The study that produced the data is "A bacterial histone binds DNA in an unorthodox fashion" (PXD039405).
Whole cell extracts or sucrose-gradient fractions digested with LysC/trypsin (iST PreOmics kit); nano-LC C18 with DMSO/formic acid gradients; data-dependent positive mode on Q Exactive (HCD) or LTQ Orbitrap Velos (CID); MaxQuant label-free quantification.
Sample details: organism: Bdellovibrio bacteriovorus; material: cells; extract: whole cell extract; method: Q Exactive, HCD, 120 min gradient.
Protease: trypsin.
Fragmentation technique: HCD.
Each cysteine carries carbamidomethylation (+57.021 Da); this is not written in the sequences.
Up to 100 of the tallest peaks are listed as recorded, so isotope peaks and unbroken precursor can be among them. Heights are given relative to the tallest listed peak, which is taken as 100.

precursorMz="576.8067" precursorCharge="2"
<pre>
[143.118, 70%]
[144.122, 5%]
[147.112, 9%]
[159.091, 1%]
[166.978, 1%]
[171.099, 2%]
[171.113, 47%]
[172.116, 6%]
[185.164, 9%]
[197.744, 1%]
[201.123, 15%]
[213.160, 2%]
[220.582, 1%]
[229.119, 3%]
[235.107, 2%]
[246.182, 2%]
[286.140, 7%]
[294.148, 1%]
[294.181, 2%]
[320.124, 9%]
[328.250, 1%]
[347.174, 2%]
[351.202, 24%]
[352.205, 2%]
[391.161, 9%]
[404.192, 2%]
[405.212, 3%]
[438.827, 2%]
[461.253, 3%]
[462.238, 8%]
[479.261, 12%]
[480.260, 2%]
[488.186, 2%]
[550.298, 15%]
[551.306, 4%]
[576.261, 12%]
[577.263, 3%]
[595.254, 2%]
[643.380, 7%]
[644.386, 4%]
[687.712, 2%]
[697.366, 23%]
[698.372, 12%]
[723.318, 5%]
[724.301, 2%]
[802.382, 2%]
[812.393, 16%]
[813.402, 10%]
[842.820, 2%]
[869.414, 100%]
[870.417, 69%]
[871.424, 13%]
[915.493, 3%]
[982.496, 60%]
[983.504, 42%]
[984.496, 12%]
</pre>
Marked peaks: 147.112 y1 +K; 294.181 y2 +F; 351.202 y3 +G; 479.261 y4 +Q; 550.298 y5 +A; 697.366 y6 +F; 812.393 y7 +D; 869.414 y8 +G; 982.496 y9 +I; 171.113 b2 +AV; 461.253 y4-18; 462.238 y4-17; 143.118 a2; 185.164 internal-VI-28; 213.160 internal-VI; 286.140 internal-IGD; 320.124 internal-GDF; 347.174 internal-FAQ; 391.161 internal-GDFA; 404.192 internal-FAQG; 144.122 a2 M+1; 172.116 b2 M+1; 352.205 y3 M+1; 480.260 y4 M+1; 551.306 y5 M+1; 698.372 y6 M+1; 813.402 y7 M+1; 870.417 y8 M+1; 871.424 y8 M+2; 983.504 y9 M+1
Candidate: AVIGDFAQGFK (prob. 99%)
Modifications: none; Formula: C54H81N13O15; Monoisotopic mass: 1151.5975 Da; Precursor mass error: +1.2 ppm; Explained intensity: 87%; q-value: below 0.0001; Observed mass: 1151.599 Da; Stretches of unproven order: A1-V2